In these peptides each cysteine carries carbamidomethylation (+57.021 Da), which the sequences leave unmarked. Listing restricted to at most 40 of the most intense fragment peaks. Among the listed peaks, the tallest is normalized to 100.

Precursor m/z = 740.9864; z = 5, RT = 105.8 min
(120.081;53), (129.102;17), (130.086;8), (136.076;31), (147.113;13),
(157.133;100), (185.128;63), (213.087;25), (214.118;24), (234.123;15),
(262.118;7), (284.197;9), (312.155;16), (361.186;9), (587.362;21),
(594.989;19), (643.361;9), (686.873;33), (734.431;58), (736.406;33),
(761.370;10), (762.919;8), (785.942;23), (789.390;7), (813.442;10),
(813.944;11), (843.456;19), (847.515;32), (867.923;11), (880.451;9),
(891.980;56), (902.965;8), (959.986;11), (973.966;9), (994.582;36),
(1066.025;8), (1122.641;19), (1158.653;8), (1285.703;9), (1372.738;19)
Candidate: ALVNFFTNKPDKSDINNPDVVSYQFIFGRVQK, 0.99
Modifications: none
Formula: C170H258N44O49
Precursor mass error: -2.5 ppm
Backbone bonds with an ion: 15 of 31
Order not fixed by the main ion series: A1-L2, N4-N16, G28-Q31
Peak annotations: [(120.081, "imm F"), (129.102, "y1-H2O"), (130.086, "y1-NH3"), (136.076, "imm Y"), (147.113, "y1"), (157.133, "a2"), (185.128, "b2"), (213.087, "internal PD"), (214.118, "internal VN"), (234.123, "internal NF-CO"), (262.118, "internal NF"), (284.197, "b3"), (312.155, "internal PDV"), (361.186, "internal VNF"), (587.362, "y5"), (594.989, "y15^3+"), (643.361, "y10^2+"), (686.873, "y11^2+"), (734.431, "y6"), (736.406, "y12^2+"), (785.942, "y13^2+"), (843.456, "y14^2+"), (847.515, "y7"), (891.980, "y15^2+"), (902.965, "b16^2+"), (959.986, "b17^2+"), (994.582, "y8"), (1066.025, "b19^2+"), (1122.641, "y9"), (1285.703, "y10"), (1372.738, "y11")]

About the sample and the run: The enzyme used for digestion was trypsin. The spectra come from Orbitrap Exploris 480, and fragmentation was by HCD.